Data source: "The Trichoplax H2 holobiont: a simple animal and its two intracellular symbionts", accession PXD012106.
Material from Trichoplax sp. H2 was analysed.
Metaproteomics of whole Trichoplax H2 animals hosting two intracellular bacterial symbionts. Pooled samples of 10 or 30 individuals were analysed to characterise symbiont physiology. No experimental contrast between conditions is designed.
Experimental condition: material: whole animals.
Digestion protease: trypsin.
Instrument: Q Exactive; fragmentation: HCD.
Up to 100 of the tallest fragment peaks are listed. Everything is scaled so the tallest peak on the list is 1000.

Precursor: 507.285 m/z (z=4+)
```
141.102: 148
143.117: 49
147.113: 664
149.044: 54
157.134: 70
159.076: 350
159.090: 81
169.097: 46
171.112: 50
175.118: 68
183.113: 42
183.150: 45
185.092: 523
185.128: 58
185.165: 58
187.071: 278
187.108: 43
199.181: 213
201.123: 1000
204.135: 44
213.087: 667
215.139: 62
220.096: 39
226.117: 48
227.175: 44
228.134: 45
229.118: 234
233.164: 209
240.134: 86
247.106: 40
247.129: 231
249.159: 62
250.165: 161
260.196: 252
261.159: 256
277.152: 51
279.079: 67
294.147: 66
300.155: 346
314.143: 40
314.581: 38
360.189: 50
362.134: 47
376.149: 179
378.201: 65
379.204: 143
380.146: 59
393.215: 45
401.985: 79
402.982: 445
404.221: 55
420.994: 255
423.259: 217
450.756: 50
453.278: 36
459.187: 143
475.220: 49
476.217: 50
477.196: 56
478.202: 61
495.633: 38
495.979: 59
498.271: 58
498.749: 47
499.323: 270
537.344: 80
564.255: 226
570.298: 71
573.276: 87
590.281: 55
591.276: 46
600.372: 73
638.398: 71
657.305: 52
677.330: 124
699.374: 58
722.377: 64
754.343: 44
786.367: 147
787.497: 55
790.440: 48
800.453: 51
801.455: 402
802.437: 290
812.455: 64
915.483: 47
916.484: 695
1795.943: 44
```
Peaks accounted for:
- y1, 147.113
- y2, 260.196
- y5, 499.323
- y5++, 250.165
- y6, 600.372
- y8, 802.437
- b2, 187.071
- b3, 300.155
- a2, 159.076
- internal PAA, 240.134
Call: DALISSRPISALSDTPAAIK, probability 90%
Share of listed intensity explained: 22%; Cleavages seen: 7 of 19; Source protein: Aminopeptidase (TRIADDRAFT_36517, B3S7T8); Protein positions: 367-386; Observed mass: 2025.111 Da; Stretches of unproven order: D1-A2, I4-L12, S13-D14, P16-A18